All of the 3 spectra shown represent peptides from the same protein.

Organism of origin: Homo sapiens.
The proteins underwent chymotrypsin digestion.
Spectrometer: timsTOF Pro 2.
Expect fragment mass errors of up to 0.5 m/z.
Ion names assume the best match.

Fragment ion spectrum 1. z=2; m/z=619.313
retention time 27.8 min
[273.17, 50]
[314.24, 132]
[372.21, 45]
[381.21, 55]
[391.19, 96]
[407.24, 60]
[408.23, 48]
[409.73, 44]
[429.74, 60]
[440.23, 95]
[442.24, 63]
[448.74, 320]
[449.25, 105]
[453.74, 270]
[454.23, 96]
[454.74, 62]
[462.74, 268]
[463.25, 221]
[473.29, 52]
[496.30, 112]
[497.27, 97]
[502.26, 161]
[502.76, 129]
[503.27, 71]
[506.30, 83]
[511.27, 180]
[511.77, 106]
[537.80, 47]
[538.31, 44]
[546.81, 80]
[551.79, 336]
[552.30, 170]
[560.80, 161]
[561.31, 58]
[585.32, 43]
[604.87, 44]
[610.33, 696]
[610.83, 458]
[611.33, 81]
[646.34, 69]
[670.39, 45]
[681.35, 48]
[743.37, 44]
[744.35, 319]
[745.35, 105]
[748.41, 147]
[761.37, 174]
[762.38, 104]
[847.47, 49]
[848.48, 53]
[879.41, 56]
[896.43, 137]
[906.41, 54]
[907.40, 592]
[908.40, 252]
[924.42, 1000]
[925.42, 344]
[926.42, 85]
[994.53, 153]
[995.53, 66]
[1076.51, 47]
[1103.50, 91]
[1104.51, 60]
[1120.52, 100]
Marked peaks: y3 314.24, b3 391.19, b7++ 462.74, b4-NH3 473.29, b8++ 511.27, b9++ 560.80, p-H2O++ 610.33, b5 646.34, b6-H2O 743.37, b6-NH3 744.35, b6-NH3 iso1 745.35, y6 748.41, b6 761.37, b6 iso1 762.38, y7 847.47, a7 896.43, b7-H2O 906.41, b7-NH3 907.40, b7-NH3 iso1 908.40, b7 924.42, b7 iso1 925.42, y8 994.53, y8 iso1 995.53, b9-NH3 1103.50, b9-NH3 iso1 1104.51, b9 1120.52
Top candidate: QDFVRDYPVV
Match confidence: 99%

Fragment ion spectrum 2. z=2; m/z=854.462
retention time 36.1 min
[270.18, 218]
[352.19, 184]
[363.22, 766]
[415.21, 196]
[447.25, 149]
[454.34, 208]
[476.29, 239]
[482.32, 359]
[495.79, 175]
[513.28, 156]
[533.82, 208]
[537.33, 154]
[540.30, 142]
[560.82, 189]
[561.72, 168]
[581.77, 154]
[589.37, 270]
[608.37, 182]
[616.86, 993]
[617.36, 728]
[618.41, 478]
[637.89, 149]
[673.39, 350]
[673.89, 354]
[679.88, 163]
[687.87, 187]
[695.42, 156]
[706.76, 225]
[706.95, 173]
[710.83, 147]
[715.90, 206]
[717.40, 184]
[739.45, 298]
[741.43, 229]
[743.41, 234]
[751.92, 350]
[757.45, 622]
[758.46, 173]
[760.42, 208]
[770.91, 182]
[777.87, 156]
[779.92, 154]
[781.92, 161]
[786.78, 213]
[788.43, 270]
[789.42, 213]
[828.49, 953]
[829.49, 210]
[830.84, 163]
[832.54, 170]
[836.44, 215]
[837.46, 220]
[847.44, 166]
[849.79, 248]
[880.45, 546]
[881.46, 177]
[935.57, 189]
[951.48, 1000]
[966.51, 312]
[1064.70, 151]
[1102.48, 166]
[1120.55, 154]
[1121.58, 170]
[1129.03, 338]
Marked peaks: b3 352.19, y4 363.22, b4-H2O 447.25, y5 476.29, y6 589.37, b12++ 616.86, b13++ 673.39, y8-H2O or a7 739.45, y8 757.45, y8 iso1 758.46, y9 828.49, y9 iso1 829.49, b8 880.45, b8 iso1 881.46, b9 951.48
Top candidate: VDHINSTIAPALISSGL
Match confidence: 99%

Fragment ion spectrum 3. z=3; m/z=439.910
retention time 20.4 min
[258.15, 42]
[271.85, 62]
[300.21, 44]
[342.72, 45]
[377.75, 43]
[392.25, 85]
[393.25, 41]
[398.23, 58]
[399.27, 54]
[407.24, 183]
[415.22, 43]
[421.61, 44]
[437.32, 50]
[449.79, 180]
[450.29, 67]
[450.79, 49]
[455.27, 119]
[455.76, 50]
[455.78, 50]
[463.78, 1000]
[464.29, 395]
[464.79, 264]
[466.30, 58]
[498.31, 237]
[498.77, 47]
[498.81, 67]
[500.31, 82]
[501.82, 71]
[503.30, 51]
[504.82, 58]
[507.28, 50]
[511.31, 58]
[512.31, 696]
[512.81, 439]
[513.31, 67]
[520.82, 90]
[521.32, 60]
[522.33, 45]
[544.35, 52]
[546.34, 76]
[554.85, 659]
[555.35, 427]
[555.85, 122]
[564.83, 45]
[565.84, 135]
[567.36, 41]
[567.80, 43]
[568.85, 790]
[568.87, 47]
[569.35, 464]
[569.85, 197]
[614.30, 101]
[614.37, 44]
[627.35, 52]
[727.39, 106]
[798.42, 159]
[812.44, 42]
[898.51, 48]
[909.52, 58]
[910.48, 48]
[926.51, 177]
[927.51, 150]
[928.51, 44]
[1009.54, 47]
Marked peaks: b7++ 342.72, y3 392.25, b8++ 407.24, b9++ 463.78, b10++ 512.31, b11++ 568.85, b9 926.51
Top candidate: KAGAAERELPLY
Match confidence: 99%

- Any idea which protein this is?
  Gamma-enolase (ENO2, P09104).

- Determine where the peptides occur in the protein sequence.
  VDHINSTIAPALISSGL (66-82), KAGAAERELPLY (120-131), QDFVRDYPVV (281-290).

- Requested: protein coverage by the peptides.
  Sequence coverage: 39/434 residues, 9%.